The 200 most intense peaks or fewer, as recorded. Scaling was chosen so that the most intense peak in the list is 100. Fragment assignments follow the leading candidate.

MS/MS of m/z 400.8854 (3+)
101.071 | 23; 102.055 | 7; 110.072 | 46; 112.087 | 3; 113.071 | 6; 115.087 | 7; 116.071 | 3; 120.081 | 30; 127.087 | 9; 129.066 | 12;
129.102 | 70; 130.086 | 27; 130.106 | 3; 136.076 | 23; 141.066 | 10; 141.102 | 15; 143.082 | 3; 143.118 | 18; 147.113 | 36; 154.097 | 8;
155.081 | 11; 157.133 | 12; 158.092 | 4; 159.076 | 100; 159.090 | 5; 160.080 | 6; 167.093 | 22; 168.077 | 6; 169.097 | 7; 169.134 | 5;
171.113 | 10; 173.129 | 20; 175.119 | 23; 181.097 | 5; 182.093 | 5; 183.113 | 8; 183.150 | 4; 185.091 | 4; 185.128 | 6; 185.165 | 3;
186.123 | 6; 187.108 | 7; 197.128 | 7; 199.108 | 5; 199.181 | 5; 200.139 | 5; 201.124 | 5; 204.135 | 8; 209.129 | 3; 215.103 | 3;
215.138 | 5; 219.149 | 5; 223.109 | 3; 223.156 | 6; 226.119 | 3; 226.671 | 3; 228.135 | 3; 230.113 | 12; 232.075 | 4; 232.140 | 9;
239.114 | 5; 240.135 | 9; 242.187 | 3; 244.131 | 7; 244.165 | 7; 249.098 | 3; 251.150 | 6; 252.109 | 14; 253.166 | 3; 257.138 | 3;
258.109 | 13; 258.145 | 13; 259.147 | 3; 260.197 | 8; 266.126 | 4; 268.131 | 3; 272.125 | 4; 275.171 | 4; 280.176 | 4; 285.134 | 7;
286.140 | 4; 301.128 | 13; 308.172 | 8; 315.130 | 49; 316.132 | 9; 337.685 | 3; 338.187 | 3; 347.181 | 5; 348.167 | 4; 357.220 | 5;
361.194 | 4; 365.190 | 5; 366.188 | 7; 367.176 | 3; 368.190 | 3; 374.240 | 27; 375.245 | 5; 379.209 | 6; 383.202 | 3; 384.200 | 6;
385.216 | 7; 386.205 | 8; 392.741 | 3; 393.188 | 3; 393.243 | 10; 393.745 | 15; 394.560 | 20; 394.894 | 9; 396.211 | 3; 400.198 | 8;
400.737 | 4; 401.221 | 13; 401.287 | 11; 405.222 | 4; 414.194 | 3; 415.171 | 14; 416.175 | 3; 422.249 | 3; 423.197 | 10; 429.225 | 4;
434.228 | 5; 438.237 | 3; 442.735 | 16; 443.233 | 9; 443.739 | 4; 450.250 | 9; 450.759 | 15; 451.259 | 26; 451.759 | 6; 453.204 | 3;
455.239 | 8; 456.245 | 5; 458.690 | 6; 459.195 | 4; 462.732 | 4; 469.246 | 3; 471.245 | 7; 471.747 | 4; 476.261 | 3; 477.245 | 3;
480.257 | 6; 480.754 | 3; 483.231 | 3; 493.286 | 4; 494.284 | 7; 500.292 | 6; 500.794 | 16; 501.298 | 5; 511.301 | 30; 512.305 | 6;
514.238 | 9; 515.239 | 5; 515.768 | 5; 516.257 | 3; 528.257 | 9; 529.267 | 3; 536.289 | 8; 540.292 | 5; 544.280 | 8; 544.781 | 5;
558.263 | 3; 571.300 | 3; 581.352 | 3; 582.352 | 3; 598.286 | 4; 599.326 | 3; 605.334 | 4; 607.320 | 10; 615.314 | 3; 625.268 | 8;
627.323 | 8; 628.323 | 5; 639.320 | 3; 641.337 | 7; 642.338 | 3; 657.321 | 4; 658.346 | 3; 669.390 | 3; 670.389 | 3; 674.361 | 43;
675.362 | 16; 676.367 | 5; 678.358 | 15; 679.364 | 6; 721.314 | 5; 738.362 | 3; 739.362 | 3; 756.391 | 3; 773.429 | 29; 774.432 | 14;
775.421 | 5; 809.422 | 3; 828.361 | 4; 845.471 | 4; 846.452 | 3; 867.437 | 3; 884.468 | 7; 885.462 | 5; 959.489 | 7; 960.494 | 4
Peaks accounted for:
- 147.11: y1 +K
- 260.20: y2 +L
- 374.24: y3 +N
- 511.30: y4 +H
- 674.36: y5 +Y
- 337.69: y5++
- 773.43: y6 +V
- 959.49: y7 +E(cam)
- 515.77: y8++ +A
- 544.28: y9++ +G
- 171.11: b2 +IG
- 129.10: y1-H2O
- 130.09: y1-NH3
- 242.19: y2-H2O
- 493.29: y4-H2O
- 471.25: y7-H2O++
- 143.12: a2
- 315.13: int(GAE(cam))
- 400.20: int(VYH)
- 415.17: int(YHN)
- 514.24: int(VYHN)
- 528.26: int(YHNL)
- 110.07: imm. H
- 136.08: imm. Y
- 130.11: y1-H2O iso1
- 316.13: int(GAE(cam)) iso1
- 375.25: y3 iso1
- 416.18: int(YHN) iso1
- 471.75: y7-H2O++ iso1
- 512.31: y4 iso1
- 515.24: int(VYHN) iso1
- 544.78: y9++ iso1
- 675.36: y5 iso1
- 676.37: y5 iso2
- 774.43: y6 iso1
- 960.49: y7 iso1
What it could be:
1) IGAE(cam)VYHNLK [leaning]
2) (cam)-IGAEVYHNLK [doubtful]
Localization is not certain.
Measured neutral mass: 1199.634 Da

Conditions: Taxon: Equus caballus. Conditions of this sample: material: embryo (conceptus). Digestion was done with trypsin. MS/MS on Q Exactive HF, fragmentation by HCD.